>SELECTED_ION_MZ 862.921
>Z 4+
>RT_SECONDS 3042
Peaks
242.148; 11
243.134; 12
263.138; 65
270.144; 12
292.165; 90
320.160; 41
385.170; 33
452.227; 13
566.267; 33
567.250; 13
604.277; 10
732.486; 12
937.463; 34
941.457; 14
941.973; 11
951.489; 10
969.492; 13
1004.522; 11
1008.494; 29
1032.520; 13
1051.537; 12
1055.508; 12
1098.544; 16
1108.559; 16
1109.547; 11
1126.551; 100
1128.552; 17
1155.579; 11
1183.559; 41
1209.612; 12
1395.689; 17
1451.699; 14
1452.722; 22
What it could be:
1) YVLTGRYDSAPATDGSGTALGWTVAWK[+58.0055]NNYR	unlikely, 35%
Observed mass: 3447.655 Da
Ion assignments:
* 1126.55 = b_10
* 263.14 = b_2
* 385.17 = int(PATD)
* 566.27 = y_4
* 1452.72 = y_11
* 1395.69 = b_13
* 1108.56 = y_8
* 941.46 = y_16 2+
* 452.23 = y_3
* 270.14 = int(PAT)
* 1055.51 = b_9
* 1209.61 = y_9
* 242.15 = int(ALG)
* 1109.55 = b_10-NH3

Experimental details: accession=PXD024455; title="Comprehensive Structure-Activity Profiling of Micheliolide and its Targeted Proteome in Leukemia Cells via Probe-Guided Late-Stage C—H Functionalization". Taxon: Homo sapiens. Sample conditions: strain: M9-ENL1; material: cell lysate; extract: neutravidin pull-down with biotinylated micheliolide probe. Proteins were subjected to digestion with trypsin. Recorded with HCD fragmentation (instrument: Q Exactive Plus).